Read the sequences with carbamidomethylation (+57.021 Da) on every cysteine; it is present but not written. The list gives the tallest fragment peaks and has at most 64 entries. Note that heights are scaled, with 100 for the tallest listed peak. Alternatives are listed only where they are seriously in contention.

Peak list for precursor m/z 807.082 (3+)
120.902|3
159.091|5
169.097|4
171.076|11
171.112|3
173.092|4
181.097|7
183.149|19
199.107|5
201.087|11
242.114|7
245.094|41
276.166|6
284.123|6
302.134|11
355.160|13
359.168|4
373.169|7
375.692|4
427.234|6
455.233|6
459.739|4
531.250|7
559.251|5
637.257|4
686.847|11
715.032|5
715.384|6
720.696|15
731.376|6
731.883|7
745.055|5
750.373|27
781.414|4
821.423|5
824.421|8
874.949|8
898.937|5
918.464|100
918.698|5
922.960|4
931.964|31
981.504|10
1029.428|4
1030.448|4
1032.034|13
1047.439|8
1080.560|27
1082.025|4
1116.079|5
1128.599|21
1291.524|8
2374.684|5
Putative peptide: STAPTVNTSVGNESGRLPFVETR
How sure: 0.90
Could also be: none close
Mods: none | Monoisotopic mass: 2418.2139 Da | Matched intensity: 25% | Bond coverage: 9 of 22 | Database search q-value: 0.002 | Protein: RNA helicase (ddx-19, Q22308) | Residues: 412-434 | Organism: Caenorhabditis elegans | Observed mass: 2418.224 Da
Fragment assignments:
- 276.166: y2
- 731.376: y13^2
- 824.421: y15^2
- 874.949: y16^2
- 931.964: y17^2
- 981.504: y18^2
- 1032.034: y19^2
- 1080.560: y20^2
- 1116.079: y21^2
- 922.960: y17-H2O^2
- 171.076: b2-H2O
- 242.114: b3-H2O
- 731.883: y13^2 13C

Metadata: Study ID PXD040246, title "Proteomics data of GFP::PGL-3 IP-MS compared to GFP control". Derived from Caenorhabditis elegans. Sample conditions: material: embryos; treatment: heat stress (26 °C); extract: GFP-Trap immunoprecipitation. Proteins were proteolysed with trypsin. Fragmentation by HCD; spectra measured on Orbitrap Exploris 480.